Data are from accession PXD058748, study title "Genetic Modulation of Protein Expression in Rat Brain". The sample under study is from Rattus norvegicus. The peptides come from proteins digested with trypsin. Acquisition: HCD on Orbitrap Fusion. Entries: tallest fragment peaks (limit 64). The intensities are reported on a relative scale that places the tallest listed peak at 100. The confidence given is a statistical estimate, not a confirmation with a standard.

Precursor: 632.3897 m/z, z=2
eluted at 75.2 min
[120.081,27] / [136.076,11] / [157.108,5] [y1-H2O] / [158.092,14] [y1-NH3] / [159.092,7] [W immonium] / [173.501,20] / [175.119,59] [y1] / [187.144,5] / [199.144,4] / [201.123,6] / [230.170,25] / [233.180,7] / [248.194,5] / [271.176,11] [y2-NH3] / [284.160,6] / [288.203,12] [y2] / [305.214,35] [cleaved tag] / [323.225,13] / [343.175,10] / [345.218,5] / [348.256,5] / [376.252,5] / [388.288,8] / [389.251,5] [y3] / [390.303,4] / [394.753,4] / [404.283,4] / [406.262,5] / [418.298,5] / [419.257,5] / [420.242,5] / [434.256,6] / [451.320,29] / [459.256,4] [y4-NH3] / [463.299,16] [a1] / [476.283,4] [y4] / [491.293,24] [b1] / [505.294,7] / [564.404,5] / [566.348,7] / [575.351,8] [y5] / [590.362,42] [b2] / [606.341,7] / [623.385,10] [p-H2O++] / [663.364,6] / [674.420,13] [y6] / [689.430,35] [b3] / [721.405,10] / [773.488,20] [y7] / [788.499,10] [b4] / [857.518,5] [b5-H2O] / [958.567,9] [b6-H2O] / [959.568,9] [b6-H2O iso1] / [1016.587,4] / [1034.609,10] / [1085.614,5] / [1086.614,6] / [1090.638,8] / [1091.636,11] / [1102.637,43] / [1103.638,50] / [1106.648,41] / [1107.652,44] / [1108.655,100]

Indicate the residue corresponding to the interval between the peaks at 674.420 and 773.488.
Gap 99.068: valine (V), residue mass 99.068.

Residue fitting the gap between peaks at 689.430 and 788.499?
The gap amounts to 99.069; the matching residue is valine (V) at residue mass 99.068.

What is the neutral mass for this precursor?
With 1.00728 as the proton mass, (m/z − 1.00728) × 2 = 1262.765 Da.

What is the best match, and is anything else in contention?
[TMTpro]-WVVVSTLR
Certainty: confident, 99%

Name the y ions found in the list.
y1, y2, y3, y4, y5, y6 and y7.

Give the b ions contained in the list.
b1, b2, b3 and b4.

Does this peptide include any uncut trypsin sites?
Missed sites: 0.